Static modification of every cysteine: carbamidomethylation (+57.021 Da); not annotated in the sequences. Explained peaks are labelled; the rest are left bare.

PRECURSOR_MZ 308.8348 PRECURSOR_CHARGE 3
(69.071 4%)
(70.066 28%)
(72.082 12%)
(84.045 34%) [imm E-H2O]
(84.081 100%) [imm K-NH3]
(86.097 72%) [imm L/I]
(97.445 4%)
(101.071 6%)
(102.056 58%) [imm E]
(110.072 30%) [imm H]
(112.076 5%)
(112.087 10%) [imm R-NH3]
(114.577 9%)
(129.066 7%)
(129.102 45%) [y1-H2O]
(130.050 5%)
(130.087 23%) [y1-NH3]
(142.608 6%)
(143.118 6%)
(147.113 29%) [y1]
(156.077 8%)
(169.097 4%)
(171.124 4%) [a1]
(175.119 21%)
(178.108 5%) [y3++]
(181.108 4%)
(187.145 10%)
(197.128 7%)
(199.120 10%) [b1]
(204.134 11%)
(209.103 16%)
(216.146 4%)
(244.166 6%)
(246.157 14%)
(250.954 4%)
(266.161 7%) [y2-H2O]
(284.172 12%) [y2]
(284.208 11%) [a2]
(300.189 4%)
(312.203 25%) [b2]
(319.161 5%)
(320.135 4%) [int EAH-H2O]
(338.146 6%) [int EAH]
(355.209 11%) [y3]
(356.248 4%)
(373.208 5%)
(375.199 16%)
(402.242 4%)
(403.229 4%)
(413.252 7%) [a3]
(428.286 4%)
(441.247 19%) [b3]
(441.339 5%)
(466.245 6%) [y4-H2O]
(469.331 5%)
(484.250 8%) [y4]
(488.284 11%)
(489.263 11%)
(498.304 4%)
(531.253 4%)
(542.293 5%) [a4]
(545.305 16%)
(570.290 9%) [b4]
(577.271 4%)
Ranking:
#1 (+42.01)-RLEEAHK (prob. 85%)
PTMs: acetylation on the N-terminus
Chemical formula: C39H65N13O13
Theoretical neutral mass: 923.4825 Da
Precursor error: +0.1 ppm
Share of listed intensity explained: 64%
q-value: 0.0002
Taxon: Mus musculus
Precursor neutral mass: 923.483 Da
Order not fixed by the main ion series: none

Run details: Derived from Mus musculus. Sample details: material: whole brain lysate immunoprecipitate; treatment: control IgG IP; extract: gel plug in-gel tryptic digest. Protein cleavage by trypsin. MS/MS on Q Exactive Plus, fragmentation by HCD.